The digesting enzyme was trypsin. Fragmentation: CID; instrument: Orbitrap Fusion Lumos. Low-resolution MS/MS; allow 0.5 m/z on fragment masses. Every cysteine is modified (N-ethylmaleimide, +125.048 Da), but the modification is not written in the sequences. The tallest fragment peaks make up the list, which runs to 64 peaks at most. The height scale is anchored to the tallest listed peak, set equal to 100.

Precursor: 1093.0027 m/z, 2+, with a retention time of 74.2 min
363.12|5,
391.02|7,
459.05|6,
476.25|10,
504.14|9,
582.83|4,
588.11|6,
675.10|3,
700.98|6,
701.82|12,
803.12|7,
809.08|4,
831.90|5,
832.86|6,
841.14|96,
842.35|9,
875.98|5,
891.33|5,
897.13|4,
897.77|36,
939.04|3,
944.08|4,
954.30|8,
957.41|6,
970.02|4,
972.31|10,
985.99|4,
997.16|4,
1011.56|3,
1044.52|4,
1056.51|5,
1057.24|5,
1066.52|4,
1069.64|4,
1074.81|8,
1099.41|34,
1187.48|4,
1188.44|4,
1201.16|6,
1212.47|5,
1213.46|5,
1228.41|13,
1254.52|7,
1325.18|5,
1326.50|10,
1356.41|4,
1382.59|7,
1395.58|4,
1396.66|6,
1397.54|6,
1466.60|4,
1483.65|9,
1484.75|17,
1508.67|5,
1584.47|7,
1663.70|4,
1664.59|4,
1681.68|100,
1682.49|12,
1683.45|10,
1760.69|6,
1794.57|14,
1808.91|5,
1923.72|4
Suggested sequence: GGYILPCQEPAQNTYYSR
Reliability: very strong, 98%
Modifications: only the fixed ones
Elemental formula: C97H141N25O31S
Theoretical neutral mass: 2183.9946 Da
Error: -1.7 ppm
Intensity explained: 63%
Bonds covered: 12 of 17
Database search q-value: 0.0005
Protein's organism: Mus musculus
Observed mass: 2183.991 Da
Fragment assignments: {"588.11": "y4", "803.12": "y6", "1099.41": "y9", "1228.41": "y10", "1356.41": "y11", "1584.47": "y12", "1681.68": "y13", "841.14": "y13^2", "1794.57": "y14", "897.77": "y14^2", "954.30": "y15^2", "391.02": "b4", "504.14": "b5", "957.41": "b8", "1254.52": "b11", "1382.59": "b12", "1760.69": "b15", "1923.72": "b16", "1663.70": "y13-18", "1664.59": "y13-17", "363.12": "a4", "476.25": "a5", "1682.49": "y13 13C"}